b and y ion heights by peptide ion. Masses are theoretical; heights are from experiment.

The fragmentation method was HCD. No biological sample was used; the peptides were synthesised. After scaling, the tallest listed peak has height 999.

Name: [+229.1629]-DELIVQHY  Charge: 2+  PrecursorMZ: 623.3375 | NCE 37
```
(319.14 340) "y2"
(345.20 60) "b1"
(447.20 10) "y3"
(474.24 300) "b2"
(532.80 10) "b7²⁺"
(546.27 10) "y4"
(587.32 829) "b3"
(700.41 999) "b4"
(799.48 480) "b5"
(927.53 240) "b6"
```

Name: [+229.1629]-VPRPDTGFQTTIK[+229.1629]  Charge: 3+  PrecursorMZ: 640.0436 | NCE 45
```
(291.70 130) "b3²⁺"
(329.24 989) "b1"
(340.23 10) "b4²⁺"
(376.28 999) "y1"
(397.74 569) "b5²⁺"
(426.29 20) "b2"
(448.26 30) "b6²⁺"
(476.77 60) "b7²⁺"
(489.36 400) "y2"
(550.31 80) "b8²⁺"
(582.39 50) "b3"
(590.41 300) "y3"
(614.34 130) "b9²⁺"
(664.86 50) "b10²⁺"
(691.46 270) "y4"
(715.39 20) "b11²⁺"
(794.47 220) "b5"
(819.51 70) "y5"
(895.52 20) "b6"
(952.54 50) "b7"
(966.58 20) "y6"
(1023.60 30) "y7"
(1099.61 50) "b8"
(1124.65 50) "y8"
(1227.67 30) "b9"
(1239.68 10) "y9"
(1336.73 30) "y10"
(1589.88 30) "y12"
```

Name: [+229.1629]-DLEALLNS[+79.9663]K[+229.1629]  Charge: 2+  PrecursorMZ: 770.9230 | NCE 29
```
(345.20 490) "b1"
(376.28 999) "y1"
(458.28 210) "b2"
(587.32 490) "b3"
(657.32 50) "y3"
(658.36 420) "b4"
(883.49 100) "y5"
(884.53 280) "b6"
(954.52 120) "y6"
(998.57 150) "b7"
(1196.65 70) "y8"
```

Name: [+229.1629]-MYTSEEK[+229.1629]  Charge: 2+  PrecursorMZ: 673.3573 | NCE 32
```
(361.21 999) "b1"
(376.28 619) "y1"
(505.32 490) "y2"
(524.27 599) "b2"
(625.32 370) "b3"
(634.36 180) "y3"
(712.35 200) "b4"
(721.39 539) "y4"
(822.44 669) "y5"
(841.40 300) "b5"
(970.44 340) "b6"
(985.50 879) "y6"
```

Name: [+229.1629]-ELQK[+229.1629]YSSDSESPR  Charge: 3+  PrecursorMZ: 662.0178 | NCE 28
```
(175.12 74) "y1"
(272.17 99) "y2"
(359.20 530) "y3"
(472.30 62) "b2"
(479.31 160) "b4²⁺"
(560.84 160) "b5²⁺"
(575.28 679) "y5"
(600.36 74) "b3"
(604.36 111) "b6²⁺"
(647.87 86) "b7²⁺"
(692.85 62) "y10²⁺"
(705.39 999) "b8²⁺"
(748.90 62) "b9²⁺"
(813.42 456) "y12²⁺"
(856.94 148) "b11²⁺"
(864.37 49) "y8"
(905.47 86) "b12²⁺"
```

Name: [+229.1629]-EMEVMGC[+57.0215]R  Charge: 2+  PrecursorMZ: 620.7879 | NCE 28
```
(175.12 579) "y1"
(335.15 60) "y2"
(359.21 400) "b1"
(392.17 120) "y3"
(490.25 210) "b2"
(523.21 150) "y4"
(619.30 999) "b3"
(622.28 370) "y5"
(718.36 899) "b4"
(751.32 180) "y6"
(849.40 410) "b5"
(882.36 569) "y7"
(906.43 320) "b6"
```

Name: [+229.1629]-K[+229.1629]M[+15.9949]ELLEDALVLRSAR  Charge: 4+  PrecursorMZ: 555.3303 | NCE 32
```
(175.12 120) "y1"
(294.22 60) "b1²⁺"
(301.69 10) "y5²⁺"
(333.19 40) "y3"
(351.22 20) "y6²⁺"
(367.74 20) "b2²⁺"
(377.22 10) "y10³⁺"
(432.26 80) "b3²⁺"
(443.29 999) "y8²⁺"
(488.80 60) "b4²⁺"
(489.29 30) "y4"
(500.80 110) "y9²⁺"
(545.34 80) "b5²⁺"
(565.32 60) "y10²⁺"
(602.37 20) "y5"
(609.86 60) "b6²⁺"
(621.86 70) "y11²⁺"
(629.38 20) "b12³⁺"
(658.39 40) "b13³⁺"
(667.38 709) "b7²⁺"
(678.40 100) "y12²⁺"
(682.07 90) "b14³⁺"
(702.89 210) "b8²⁺"
(742.93 40) "y13²⁺"
(759.44 110) "b9²⁺"
(808.97 30) "b10²⁺"
(816.44 20) "y14²⁺"
```

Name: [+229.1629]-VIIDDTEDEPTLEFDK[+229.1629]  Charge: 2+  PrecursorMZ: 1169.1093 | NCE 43
```
(329.24 999) "b1"
(376.28 619) "y1"
(442.32 639) "b2"
(491.30 100) "y2"
(555.41 160) "b3"
(638.37 190) "y3"
(670.43 280) "b4"
(767.41 90) "y4"
(785.46 230) "b5"
(880.50 50) "y5"
(886.51 30) "b6"
(1015.55 40) "b7"
(1078.60 60) "y7"
(1130.58 150) "b8"
(1207.64 40) "y8"
(1259.62 40) "b9"
```

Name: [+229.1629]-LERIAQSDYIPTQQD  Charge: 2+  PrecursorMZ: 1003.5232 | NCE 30
```
(134.04 10) "y1"
(262.10 150) "y2"
(343.25 40) "b1"
(390.16 120) "y3"
(472.30 30) "b2"
(491.21 40) "y4"
(571.82 220) "b8²⁺"
(588.26 999) "y5"
(628.40 30) "b3"
(653.35 170) "b9²⁺"
(701.35 50) "y6"
(709.90 200) "b10²⁺"
(758.42 20) "b11²⁺"
(808.95 40) "b12²⁺"
(812.52 20) "b5"
(872.98 40) "b13²⁺"
(940.58 40) "b6"
(1142.64 190) "b8"
(1305.70 120) "b9"
(1418.78 250) "b10"
```

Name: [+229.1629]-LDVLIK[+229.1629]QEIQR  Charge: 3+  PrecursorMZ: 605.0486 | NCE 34
```
(175.12 500) "y1"
(458.28 500) "b2"
(678.43 999) "y9²⁺"
(699.44 999) "b8²⁺"
(820.01 500) "b10²⁺"
```

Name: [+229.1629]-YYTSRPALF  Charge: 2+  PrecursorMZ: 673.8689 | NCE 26
```
(166.09 80) "y1"
(279.17 200) "y2"
(393.23 470) "b1"
(447.26 320) "y4"
(450.74 999) "b5²⁺"
(534.79 200) "b7²⁺"
(556.30 260) "b2"
(591.33 879) "b8²⁺"
(657.34 310) "b3"
(690.39 160) "y6"
(744.38 110) "b4"
(791.44 250) "y7"
(900.48 290) "b5"
(954.50 729) "y8"
```

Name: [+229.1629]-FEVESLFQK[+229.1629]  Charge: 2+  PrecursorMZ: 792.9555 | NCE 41
```
(376.28 569) "y1"
(377.24 380) "b1"
(504.33 460) "y2"
(506.28 999) "b2"
(605.35 360) "b3"
(651.40 360) "y3"
(734.39 709) "b4"
(764.49 160) "y4"
(821.42 879) "b5"
(851.52 420) "y5"
(934.51 420) "b6"
(980.56 210) "y6"
(1079.63 200) "y7"
(1081.58 300) "b7"
```